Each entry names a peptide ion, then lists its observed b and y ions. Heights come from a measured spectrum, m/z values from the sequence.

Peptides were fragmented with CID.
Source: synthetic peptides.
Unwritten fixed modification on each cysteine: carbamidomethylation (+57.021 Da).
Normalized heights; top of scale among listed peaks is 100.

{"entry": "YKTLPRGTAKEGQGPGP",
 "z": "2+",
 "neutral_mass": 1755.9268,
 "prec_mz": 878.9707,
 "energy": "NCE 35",
 "peak_list": [[270.145,6,"y3+"],[292.166,2,"b2+"],[327.166,13,"y4+"],[471.238,3,"y10++"],[506.297,3,"b4+"],[512.246,4,"y6+"],[558.830,3,"b10++"],[626.326,27,"y13++"],[641.289,1,"y7+"],[682.868,11,"y14++"],[715.891,6,"b13++"],[733.392,26,"y15++"],[744.402,25,"b14++"],[759.451,2,"b6+"],[769.384,18,"y8+"],[792.928,6,"b15++"],[797.439,4,"y16++"],[816.473,1,"b7+"],[821.439,100,"b16++"],[840.421,11,"y9+"],[917.520,6,"b8+"],[941.469,3,"y10+"],[988.557,19,"b9+"],[998.490,11,"y11+"],[1116.652,30,"b10+"],[1154.591,3,"y12+"],[1245.695,29,"b11+"],[1251.644,29,"y13+"],[1364.728,11,"y14+"],[1430.775,23,"b13+"],[1465.776,2,"y15+"],[1487.797,24,"b14+"]]}

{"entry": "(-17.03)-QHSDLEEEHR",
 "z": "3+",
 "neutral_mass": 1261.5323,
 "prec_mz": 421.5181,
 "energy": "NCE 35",
 "peak_list": [[156.593,20,"y2++"],[175.119,38,"y1+"],[221.114,28,"y3++"],[226.082,5,"b4++"],[249.098,42,"b2+"],[282.624,2,"b5++"],[285.635,11,"y4++"],[312.178,36,"y2+"],[336.130,15,"b3+"],[347.146,19,"b6++"],[350.156,57,"y5++"],[406.698,72,"y6++"],[411.667,10,"b7++"],[441.220,31,"y3+"],[451.157,48,"b4+"],[464.212,17,"y7++"],[476.188,21,"b8++"],[507.728,100,"y8++"],[544.718,25,"b9++"],[564.241,42,"b5+"],[570.263,71,"y4+"],[576.257,2,"y9++"],[693.284,20,"b6+"],[699.306,18,"y5+"],[812.390,2,"y6+"],[822.326,10,"b7+"],[951.369,4,"b8+"]]}

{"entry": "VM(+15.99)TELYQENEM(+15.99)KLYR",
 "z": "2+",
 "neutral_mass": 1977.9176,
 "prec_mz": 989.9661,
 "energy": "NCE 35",
 "peak_list": [[338.182,24,"y2+"],[451.266,35,"y3+"],[477.201,6,"b4+"],[579.361,24,"y4+"],[590.285,18,"b5+"],[613.795,6,"y9++"],[695.327,6,"y10++"],[726.397,29,"y5+"],[751.869,29,"y11++"],[753.349,18,"b6+"],[816.390,24,"y12++"],[855.439,24,"y6+"],[866.914,100,"y13++"],[881.407,24,"b7+"],[940.432,29,"y14++"],[969.482,65,"y7+"],[1010.450,12,"b8+"],[1098.525,59,"y8+"],[1226.583,88,"y9+"],[1253.535,12,"b10+"],[1389.647,88,"y10+"],[1400.571,12,"b11+"],[1502.731,29,"y11+"],[1528.666,6,"b12+"],[1641.750,12,"b13+"],[1732.821,12,"y13+"],[1804.813,18,"b14+"]]}

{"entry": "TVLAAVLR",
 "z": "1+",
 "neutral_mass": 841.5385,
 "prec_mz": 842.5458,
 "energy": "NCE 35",
 "peak_list": [[288.203,5,"y2+"],[314.207,8,"b3+"],[385.245,9,"b4+"],[387.271,100,"y3+"],[456.282,77,"b5+"],[458.309,7,"y4+"],[529.346,8,"y5+"],[555.350,27,"b6+"],[642.430,6,"y6+"],[668.434,15,"b7+"],[741.498,5,"y7+"]]}

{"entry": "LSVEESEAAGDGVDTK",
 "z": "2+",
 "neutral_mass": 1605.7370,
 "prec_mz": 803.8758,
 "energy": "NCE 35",
 "peak_list": [[248.160,7,"y2+"],[300.192,1,"b3+"],[363.187,21,"y3+"],[381.685,1,"y8++"],[417.204,1,"y9++"],[429.234,7,"b4+"],[462.256,4,"y4+"],[481.725,1,"y10++"],[519.277,26,"y5+"],[525.241,1,"y11++"],[558.277,7,"b5+"],[589.762,1,"y12++"],[634.304,17,"y6+"],[645.309,7,"b6+"],[654.284,3,"y13++"],[691.326,100,"y7+"],[703.818,12,"y14++"],[747.334,5,"y15++"],[762.363,65,"y8+"],[774.352,13,"b7+"],[833.400,50,"y9+"],[845.389,11,"b8+"],[916.426,18,"b9+"],[962.443,19,"y10+"],[973.447,6,"b10+"],[1049.475,38,"y11+"],[1088.474,13,"b11+"],[1145.496,2,"b12+"],[1178.517,23,"y12+"],[1244.564,13,"b13+"],[1307.560,12,"y13+"],[1359.591,11,"b14+"],[1406.628,2,"y14+"],[1460.639,4,"b15+"]]}

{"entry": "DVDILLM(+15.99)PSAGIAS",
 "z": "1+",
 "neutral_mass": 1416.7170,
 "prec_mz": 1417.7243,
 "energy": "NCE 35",
 "peak_list": [[602.314,98,"y7+"],[669.382,6,"b6+"],[749.350,20,"y8+"],[816.417,42,"b7+"],[862.434,11,"y9+"],[975.518,14,"y10+"],[1000.502,9,"b9+"],[1071.539,25,"b10+"],[1088.602,6,"y11+"],[1128.561,20,"b11+"],[1203.629,3,"y12+"],[1241.645,100,"b12+"],[1302.697,2,"y13+"],[1312.682,86,"b13+"]]}

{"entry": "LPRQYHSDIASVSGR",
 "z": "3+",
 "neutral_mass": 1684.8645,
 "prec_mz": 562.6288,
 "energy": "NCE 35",
 "peak_list": [[319.172,8,"y3+"],[398.217,32,"b6++"],[418.241,10,"y4+"],[441.733,22,"b7++"],[495.304,2,"b4+"],[499.246,100,"b8++"],[505.273,40,"y5+"],[514.760,5,"y10++"],[555.788,19,"b9++"],[576.310,57,"y6+"],[591.307,22,"b10++"],[634.823,10,"b11++"],[658.367,10,"b5+"],[684.357,3,"b12++"],[689.394,25,"y7+"],[727.873,6,"b13++"],[738.371,3,"y13++"],[756.384,2,"b14++"],[786.898,5,"y14++"],[795.426,8,"b6+"],[804.421,19,"y8+"],[891.453,27,"y9+"]]}